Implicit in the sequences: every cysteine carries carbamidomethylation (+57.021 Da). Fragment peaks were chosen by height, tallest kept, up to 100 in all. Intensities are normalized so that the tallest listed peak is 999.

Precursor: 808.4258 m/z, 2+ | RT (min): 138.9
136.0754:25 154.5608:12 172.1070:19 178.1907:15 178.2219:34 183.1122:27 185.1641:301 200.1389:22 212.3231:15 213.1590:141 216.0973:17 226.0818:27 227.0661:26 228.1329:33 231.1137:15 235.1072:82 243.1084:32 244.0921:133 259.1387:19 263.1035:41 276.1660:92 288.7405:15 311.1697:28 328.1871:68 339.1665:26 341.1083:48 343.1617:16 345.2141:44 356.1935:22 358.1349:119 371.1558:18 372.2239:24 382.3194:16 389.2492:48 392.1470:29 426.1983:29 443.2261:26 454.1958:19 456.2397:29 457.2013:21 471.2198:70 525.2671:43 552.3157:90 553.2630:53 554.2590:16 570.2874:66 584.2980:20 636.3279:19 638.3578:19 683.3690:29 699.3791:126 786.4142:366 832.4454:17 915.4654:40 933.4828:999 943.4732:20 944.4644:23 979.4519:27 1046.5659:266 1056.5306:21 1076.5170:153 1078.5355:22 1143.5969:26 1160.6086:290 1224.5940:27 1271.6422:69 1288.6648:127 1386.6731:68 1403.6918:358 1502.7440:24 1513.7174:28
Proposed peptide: LVDQNIFSFYLSR[Methyl]
Est. probability: 90%
Other candidates: none close
Calculated monoisotopic mass: 1614.8406 Da
Matched intensity: 82%
Protein: Cathepsin D (CTSD, P07339)
Species: Homo sapiens
Precursor neutral mass: 1614.837 Da
Peak annotations: Y immonium 136.08; y1-17 172.11; a2 185.16; internal-NI-28 200.14; b2 213.16; internal-DQ-28 216.10; internal-NI 228.13; internal-FS 235.11; internal-QN 243.11; internal-DQ 244.09; y2-17 259.14; y2 276.17; b3 328.19; internal-VDQ 343.16; internal-QNI 356.19; internal-DQN 358.13; y3-17 372.22; y3 389.25; b4 456.24; internal-VDQN 457.20; internal-DQNI 471.22; y4 552.32; b5-17 553.26; b5 570.29; y10-17^2+ 636.33; b6 683.37; y5 699.38; y6 786.41; y7-18 915.47; y7 933.48; y8 1046.57; y9 1160.61; y10-17 1271.64; y10 1288.66; y11-17 1386.67; y11 1403.69; y12 1502.74

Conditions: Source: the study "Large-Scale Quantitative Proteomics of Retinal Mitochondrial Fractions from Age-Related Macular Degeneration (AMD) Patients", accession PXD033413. Source species: Homo sapiens. The sample was digested using trypsin. Spectra were acquired on Orbitrap Fusion Lumos.